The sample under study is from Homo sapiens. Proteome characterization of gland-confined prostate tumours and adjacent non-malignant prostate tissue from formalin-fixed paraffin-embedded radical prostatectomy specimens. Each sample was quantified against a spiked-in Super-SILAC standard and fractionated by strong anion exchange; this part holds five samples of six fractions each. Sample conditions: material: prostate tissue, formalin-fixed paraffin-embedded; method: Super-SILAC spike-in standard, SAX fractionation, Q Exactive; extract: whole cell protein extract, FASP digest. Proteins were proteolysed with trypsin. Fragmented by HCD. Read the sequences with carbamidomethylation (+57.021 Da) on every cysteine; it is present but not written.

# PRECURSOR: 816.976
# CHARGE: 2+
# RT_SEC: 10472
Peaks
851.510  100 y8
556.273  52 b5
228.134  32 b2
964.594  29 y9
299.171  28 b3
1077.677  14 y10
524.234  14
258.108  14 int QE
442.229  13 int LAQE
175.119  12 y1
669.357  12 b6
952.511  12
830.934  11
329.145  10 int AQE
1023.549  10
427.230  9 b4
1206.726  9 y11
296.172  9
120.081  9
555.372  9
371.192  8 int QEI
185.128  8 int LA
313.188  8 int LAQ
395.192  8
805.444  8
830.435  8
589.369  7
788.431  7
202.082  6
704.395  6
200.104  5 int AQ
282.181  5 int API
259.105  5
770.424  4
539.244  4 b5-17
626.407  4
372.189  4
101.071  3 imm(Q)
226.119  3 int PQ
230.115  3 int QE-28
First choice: [Carbamyl]-ALAQEILPQAPIAVR
Probability: 99%
Mods: carbamylation on the N-terminus
Monoisotopic mass: 1631.9359 Da
Cleavages seen: 7 of 14
Observed mass: 1631.937 Da
Residues whose order the peaks leave open: A1-L2, P8-V14